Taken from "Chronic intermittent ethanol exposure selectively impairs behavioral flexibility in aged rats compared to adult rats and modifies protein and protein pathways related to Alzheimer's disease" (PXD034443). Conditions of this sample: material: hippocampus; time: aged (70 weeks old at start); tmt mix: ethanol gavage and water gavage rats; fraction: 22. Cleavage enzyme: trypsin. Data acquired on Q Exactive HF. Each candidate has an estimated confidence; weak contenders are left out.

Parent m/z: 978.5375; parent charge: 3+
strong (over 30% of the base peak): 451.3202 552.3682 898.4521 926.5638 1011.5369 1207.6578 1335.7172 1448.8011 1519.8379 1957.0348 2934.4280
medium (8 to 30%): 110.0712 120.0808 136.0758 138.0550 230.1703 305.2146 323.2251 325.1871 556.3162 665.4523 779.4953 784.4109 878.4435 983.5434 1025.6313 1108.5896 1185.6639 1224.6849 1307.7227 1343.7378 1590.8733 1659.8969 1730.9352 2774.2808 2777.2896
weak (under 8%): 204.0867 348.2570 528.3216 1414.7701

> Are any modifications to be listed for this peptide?
Yes. Present: a TMTpro tag on the N-terminus, carbamidomethylation on C15 and a TMTpro tag on K21.

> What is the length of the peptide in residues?
Peptide length = 21 residues.

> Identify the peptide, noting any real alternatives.
(tmtpro)-NHPMNLPVQLAASAC(cam)VFNLTK(tmtpro) (high, 99%)

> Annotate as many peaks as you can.
110.0712 immonium H; 120.0808 immonium F; 305.2146 cleaved tag; 325.1871 internal NLP; 451.3202 y1; 528.3216 a2; 552.3682 y2; 556.3162 b2; 665.4523 y3; 779.4953 y4; 784.4109 b4; 898.4521 b5; 926.5638 y5; 983.5434 a6; 1011.5369 b6; 1025.6313 y6; 1108.5896 b7; 1185.6639 y7; 1207.6578 b8; 1307.7227 a9; 1335.7172 b9; 1343.7378 y9; 1414.7701 y10; 1448.8011 b10; 1519.8379 b11; 1590.8733 b12; 1659.8969 b13-H2O; 1730.9352 b14-H2O

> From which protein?
Zyg-11 family member B, cell cycle regulator (Zyg11b, F1M8P2), residues 372 to 392 (not unique: other genes encoding it, 1).

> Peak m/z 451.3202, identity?
The peak at m/z 451.3202 is the ion y1, which here means the last residue (K), charge 1+.